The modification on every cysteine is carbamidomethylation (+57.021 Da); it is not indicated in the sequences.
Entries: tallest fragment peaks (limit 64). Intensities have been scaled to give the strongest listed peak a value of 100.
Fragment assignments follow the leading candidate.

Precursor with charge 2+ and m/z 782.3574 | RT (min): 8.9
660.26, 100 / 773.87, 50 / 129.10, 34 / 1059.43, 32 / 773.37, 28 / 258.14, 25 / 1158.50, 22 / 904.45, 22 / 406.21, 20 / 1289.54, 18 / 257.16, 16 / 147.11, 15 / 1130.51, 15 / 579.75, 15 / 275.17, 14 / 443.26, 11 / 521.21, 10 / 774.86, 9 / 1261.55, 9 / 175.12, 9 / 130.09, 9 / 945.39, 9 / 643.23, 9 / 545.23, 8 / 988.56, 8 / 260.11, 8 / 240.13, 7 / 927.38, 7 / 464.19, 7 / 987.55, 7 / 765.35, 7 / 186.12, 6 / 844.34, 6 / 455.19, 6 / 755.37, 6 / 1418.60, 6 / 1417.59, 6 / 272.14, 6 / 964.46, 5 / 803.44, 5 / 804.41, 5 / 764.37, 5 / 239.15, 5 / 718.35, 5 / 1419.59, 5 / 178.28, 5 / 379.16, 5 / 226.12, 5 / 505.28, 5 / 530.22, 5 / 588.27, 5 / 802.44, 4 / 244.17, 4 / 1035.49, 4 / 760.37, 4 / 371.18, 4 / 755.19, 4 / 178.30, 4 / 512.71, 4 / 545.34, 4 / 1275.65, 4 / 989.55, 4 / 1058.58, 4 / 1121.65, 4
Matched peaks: [(129.10, "y1-H2O"), (130.09, "y1-NH3"), (147.11, "y1"), (257.16, "y2-H2O"), (258.14, "y2-NH3"), (260.11, "MQ internal"), (272.14, "b2"), (275.17, "y2"), (379.16, "b7++"), (406.21, "y3"), (464.19, "b9-H2O++"), (505.28, "y4"), (521.21, "b10-H2O++"), (530.22, "b10++"), (545.23, "b5"), (579.75, "b11++"), (643.23, "b6-NH3"), (660.26, "b6"), (844.34, "b8"), (904.45, "y8"), (927.38, "b9-H2O"), (945.39, "b9"), (1059.43, "b10"), (1130.51, "y10-H2O"), (1158.50, "b11"), (1261.55, "a12"), (1289.54, "b12"), (1417.59, "b13"), (1418.60, "b13 M+1")]
Possible sequences:
1. RDGSEDPSTNVMQK (99%)
Theoretical neutral mass: 1562.6995 Da
Explained intensity: 64%
Residues the ladder does not order: R1-D2, G3-E5

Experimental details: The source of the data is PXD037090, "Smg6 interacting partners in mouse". Organism: Mus musculus. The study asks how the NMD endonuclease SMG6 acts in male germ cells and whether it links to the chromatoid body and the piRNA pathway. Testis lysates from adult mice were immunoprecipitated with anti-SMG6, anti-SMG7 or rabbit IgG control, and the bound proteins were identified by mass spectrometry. Digestion: trypsin. Data were collected with HCD fragmentation on LTQ Orbitrap Elite.